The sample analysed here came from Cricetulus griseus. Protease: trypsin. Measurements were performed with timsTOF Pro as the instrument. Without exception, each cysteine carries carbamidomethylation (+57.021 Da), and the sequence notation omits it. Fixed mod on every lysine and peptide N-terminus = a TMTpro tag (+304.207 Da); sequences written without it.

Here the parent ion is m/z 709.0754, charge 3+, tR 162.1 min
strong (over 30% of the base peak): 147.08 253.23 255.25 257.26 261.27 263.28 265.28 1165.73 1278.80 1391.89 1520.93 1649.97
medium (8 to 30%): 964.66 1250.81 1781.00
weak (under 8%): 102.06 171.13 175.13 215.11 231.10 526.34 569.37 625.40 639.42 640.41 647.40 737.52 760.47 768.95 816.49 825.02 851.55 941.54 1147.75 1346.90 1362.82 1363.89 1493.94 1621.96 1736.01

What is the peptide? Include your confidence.
KGGISNILEEMVVQ
Match confidence: 0.99

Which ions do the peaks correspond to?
{"y1": 147.08, "b5++": 526.34, "b1": 737.52, "b10-H2O++": 816.49, "b3": 851.55, "b4": 964.66, "b6": 1165.73, "a7": 1250.81, "b7": 1278.80, "a8": 1363.89, "b8": 1391.89, "b9": 1520.93, "b10": 1649.97, "b11": 1781.00}

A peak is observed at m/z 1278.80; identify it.
m/z 1278.80, ion b7, the first 7 residues (KGGISNI), charge 1+.